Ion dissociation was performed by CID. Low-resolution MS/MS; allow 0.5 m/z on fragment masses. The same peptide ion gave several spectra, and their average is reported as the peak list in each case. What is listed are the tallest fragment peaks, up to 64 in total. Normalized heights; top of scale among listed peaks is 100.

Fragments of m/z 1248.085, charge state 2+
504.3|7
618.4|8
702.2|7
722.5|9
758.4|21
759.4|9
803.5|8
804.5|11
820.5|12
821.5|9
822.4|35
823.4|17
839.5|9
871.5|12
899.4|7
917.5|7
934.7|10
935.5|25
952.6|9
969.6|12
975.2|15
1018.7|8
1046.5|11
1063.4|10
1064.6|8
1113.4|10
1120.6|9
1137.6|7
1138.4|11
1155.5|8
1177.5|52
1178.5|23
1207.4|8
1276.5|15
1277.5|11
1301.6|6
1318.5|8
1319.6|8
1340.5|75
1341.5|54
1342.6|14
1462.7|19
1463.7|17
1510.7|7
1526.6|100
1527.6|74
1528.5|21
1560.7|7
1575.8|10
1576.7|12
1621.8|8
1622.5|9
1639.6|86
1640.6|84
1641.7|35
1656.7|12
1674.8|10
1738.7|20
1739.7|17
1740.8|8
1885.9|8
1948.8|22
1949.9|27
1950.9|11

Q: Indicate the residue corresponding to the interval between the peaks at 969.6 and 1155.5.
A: The gap is 185.9, which matches tryptophan (W), residue mass 186.1.

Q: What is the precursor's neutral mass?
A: With 1.00728 as the proton mass, (m/z − 1.00728) × 2 = 2494.155 Da.

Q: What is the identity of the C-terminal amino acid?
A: R = arginine.

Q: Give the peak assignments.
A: 504.3 -> y4+; 618.4 -> y5+ +N; 822.4 -> y7+ +GM(+15.99); 935.5 -> y8+ +L; 1063.4 -> y9+ +Q; 1177.5 -> y10+ +N; 1340.5 -> y11+ +Y; 1526.6 -> y12+ +W; 1639.6 -> y13+ +L; 820.5 -> y13++; 1738.7 -> y14+ +V; 1948.8 -> y16+ +PL; 975.2 -> y16++; 1018.7 -> y17++ +S; 969.6 -> b10+; 1155.5 -> b11+ +W; 1318.5 -> b12+ +Y; 1560.7 -> b14+ +NQ; 1046.5 -> y9-NH3+; 1621.8 -> y13-H2O+; 839.5 -> b9-NH3+; 952.6 -> b10-NH3+; 1137.6 -> b11-H2O+; 1301.6 -> b12-NH3+; 1656.7 -> b15-NH3+; 1138.4 -> b11-NH3+ or y20-H2O++; 823.4 -> y7+ 13C; 1064.6 -> y9+ 13C; 1178.5 -> y10+ 13C; 1319.6 -> b12+ 13C; 1341.5 -> y11+ 13C; 1527.6 -> y12+ 13C; 1640.6 -> y13+ 13C; 1739.7 -> y14+ 13C; 1949.9 -> y16+ 13C

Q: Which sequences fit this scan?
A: {"SNNGSSPLVLWYNQLGM(+15.99)NDVDR": 0.99}